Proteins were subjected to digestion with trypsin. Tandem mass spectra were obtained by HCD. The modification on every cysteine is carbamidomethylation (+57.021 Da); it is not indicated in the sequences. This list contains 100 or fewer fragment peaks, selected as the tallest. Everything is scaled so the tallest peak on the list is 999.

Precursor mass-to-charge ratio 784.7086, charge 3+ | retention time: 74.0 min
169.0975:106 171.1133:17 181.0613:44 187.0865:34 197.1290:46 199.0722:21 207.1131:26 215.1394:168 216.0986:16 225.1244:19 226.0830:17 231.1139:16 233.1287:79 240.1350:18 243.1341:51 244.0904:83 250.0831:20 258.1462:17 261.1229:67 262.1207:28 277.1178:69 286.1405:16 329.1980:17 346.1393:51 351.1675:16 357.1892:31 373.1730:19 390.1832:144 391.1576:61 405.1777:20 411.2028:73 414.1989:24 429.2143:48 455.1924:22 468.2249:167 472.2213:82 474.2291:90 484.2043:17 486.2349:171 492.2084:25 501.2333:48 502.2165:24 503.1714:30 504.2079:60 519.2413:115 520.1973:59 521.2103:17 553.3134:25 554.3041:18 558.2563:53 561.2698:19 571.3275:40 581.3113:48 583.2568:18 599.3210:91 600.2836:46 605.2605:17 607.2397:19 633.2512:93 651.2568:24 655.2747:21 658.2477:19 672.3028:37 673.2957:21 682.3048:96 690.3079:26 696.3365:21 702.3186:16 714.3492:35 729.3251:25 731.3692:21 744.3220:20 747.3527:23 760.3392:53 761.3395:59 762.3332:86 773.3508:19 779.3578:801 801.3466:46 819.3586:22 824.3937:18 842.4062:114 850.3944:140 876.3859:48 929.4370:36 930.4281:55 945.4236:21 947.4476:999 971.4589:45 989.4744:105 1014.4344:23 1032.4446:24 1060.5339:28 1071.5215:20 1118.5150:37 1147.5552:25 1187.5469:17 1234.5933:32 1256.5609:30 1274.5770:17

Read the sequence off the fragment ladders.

Converting the precursor at m/z 784.7086 (3+) to neutral mass gives 2351.104 Da.

Start at 19.018 (water plus a proton) and follow the y series from the C-terminus:
y? 519.2413: +500.2235 = an open gap
y? 682.3048: +163.0635 = Y
y? 779.3578: +97.0530 = P
y? 850.3944: +71.0366 = A
y? 947.4476: +97.0532 = P
y? 1060.5339: +113.0863 = L/I
y? 1147.5552: +87.0213 = S
y? 1234.5933: +87.0381 = S
From the last y ion to the intact peptide (MH+): 1117.52 = an open gap

Beginning at a proton (1.007), read the b ions from the N-terminus:
b2 243.1341: +242.1268 = a gap (could be E + L/I, or K + N, in either order)
b3 429.2143: +186.0802 = W
b4 486.2349: +57.0206 = G
b5 599.3210: +113.0861 = L/I
b6 714.3492: +115.0282 = D
b7 842.4062: +128.0570 = Q
b8 989.4744: +147.0682 = F
b9 1118.5150: +129.0406 = E

These singly charged ions give only part of the sequence: {242.1268}WGLDQFESSLPAPY{500.2235}. Mass does not tell L from I, so L stands for either.

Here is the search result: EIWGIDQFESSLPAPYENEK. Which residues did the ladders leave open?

242.1268: EI, 242.127 by calculation
500.2235: ENEK, 500.223 by calculation
Its calculated mass is 2351.096 Da, and the precursor gives 2351.104.

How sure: confident
Annotation: [(947.4476, "y8"), (779.3578, "y6"), (486.2349, "b4"), (215.1394, "a2"), (468.2249, "b4-18"), (390.1832, "y6^2+"), (850.3944, "y7"), (519.2413, "y4"), (842.4062, "b7"), (169.0975, "int PA"), (989.4744, "b8"), (682.3048, "y5"), (633.2512, "int PYENE"), (599.3210, "b5"), (474.2291, "y8^2+"), (762.3332, "y6-17"), (472.2213, "int WGID"), (233.1287, "int PY-28"), (411.2028, "b3-18"), (277.1178, "int FE"), (261.1229, "int PY"), (504.2079, "int PYEN"), (930.4281, "y8-17"), (558.2563, "int PAPYE"), (243.1341, "b2"), (501.2333, "y4-18"), (581.3113, "b5-18"), (429.2143, "b3"), (971.4589, "b8-18"), (571.3275, "a5"), (1118.5150, "b9"), (672.3028, "int PAPYEN"), (929.4370, "y8-18"), (714.3492, "b6"), (1234.5933, "y11"), (1060.5339, "y9"), (492.2084, "int QFES"), (1147.5552, "y10"), (414.1989, "int GIDQ"), (502.2165, "y4-17"), (696.3365, "b6-18"), (405.1777, "int QFE"), (373.1730, "y3-17"), (225.1244, "b2-18"), (824.3937, "b7-18"), (171.1133, "int GI"), (258.1462, "y2-18"), (1274.5770, "b11-18"), (1187.5469, "b10-18"), (286.1405, "int GID")]